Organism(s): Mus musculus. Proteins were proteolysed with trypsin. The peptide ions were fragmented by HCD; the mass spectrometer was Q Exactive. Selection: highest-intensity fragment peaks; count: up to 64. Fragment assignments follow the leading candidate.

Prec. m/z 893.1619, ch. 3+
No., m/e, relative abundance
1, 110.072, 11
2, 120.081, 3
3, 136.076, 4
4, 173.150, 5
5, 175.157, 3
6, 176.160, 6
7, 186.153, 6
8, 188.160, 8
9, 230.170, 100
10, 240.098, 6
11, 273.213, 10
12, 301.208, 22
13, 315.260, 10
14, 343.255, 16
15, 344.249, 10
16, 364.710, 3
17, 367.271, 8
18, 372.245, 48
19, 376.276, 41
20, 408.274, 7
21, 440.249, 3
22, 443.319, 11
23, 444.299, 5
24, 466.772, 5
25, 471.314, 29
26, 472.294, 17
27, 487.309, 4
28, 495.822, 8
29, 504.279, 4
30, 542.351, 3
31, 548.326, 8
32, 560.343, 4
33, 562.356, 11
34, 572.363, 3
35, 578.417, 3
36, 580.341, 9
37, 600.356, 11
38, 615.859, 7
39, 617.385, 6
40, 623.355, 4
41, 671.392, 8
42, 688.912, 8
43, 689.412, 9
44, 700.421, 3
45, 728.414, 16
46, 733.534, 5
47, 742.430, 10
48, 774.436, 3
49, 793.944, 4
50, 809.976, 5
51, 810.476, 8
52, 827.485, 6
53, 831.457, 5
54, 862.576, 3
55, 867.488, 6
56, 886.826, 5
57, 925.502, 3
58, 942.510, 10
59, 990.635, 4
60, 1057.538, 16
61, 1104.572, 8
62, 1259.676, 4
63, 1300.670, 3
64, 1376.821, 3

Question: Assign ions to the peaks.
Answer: 230.170: cleaved tag | 315.260: a(1) | 343.255: b(1) | 367.271: y(2)++ | 376.276: y(1) | 444.299: a(2) | 472.294: b(2) | 487.309: y(4)-NH3++ | 495.822: y(4)++ | 560.343: y(5)++ | 572.363: a(3) | 600.356: b(3) | 688.912: y(8)++ | 689.412: y(8)++ M+1 | 700.421: a(4) | 728.414: b(4) | 733.534: y(2) | 809.976: y(10)++ | 810.476: y(10)++ M+1 | 862.576: y(3) | 867.488: y(11)++ | 990.635: y(4) | 1376.821: y(8)

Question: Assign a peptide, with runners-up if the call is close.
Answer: [+229.1629]-LEQQTDDLEGSLEQEK[+229.1629]K[+229.1629]
Estimated probability: 90%
Alternative assignments: none found

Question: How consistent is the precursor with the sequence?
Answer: Error in ppm: +7.9 (calculated m/z 893.1548).

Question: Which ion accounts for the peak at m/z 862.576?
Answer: You are looking at y(3) at m/z 862.576, which corresponds to the last 3 residues (EKK), charge 1+.